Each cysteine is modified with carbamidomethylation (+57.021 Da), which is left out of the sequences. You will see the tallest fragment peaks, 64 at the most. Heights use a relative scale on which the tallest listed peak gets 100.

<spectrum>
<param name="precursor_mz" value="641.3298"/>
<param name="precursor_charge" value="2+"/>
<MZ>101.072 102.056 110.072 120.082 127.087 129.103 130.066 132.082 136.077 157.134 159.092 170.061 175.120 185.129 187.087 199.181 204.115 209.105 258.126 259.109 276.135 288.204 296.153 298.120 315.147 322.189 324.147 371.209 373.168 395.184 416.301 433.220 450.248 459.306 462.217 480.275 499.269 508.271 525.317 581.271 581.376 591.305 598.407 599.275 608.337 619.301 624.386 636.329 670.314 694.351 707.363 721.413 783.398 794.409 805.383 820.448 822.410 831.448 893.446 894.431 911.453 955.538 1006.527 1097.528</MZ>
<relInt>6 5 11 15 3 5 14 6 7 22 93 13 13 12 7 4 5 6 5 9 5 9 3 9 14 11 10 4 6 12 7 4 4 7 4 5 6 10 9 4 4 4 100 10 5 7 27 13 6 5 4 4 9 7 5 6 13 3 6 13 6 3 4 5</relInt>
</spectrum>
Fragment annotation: 276.135 = y2 +WA | 462.217 = y3 +W | 599.275 = y4 +H | 670.314 = y5 +A | 783.398 = y6 +I | 911.453 = y7 +Q | 1097.528 = y8 +W | 185.129 = b2 +LA | 371.209 = b3 +W | 499.269 = b4 +Q | 820.448 = b7 +IAH | 1006.527 = b8 +W | 258.126 = y2-H2O | 894.431 = y7-NH3 | 157.134 = a2 | 322.189 = internal IAH | 395.184 = internal AHW | 450.248 = internal QIAH | 508.271 = internal IAHW | 101.072 = imm(Q) | 110.072 = imm(H) | 159.092 = imm(W)
Candidate peptides:
1) LAWQIAHWWA, 0.99
Elemental formula: C65H84N16O12
Calculated mass: 1280.6455 Da
Explained intensity: 39%
Protein: Formimidoylglutamase (hutG, A0A7H8UJ40)
Measured neutral mass: 1280.645 Da
Residues whose order the peaks leave open: L1-A2, W9-A10

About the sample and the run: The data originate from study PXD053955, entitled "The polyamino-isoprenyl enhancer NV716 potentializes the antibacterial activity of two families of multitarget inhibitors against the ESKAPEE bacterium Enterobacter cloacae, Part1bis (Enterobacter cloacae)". Sample source (organism): Enterobacter cloacae. Sample details: strain: ATCC 23355; material: cell lysate; extract: streptavidin enrichment of click-labelled proteins. Cleavage enzyme: trypsin. Recorded on Q Exactive Plus. Charge deconvolution was applied to those fragments whose charge was readable.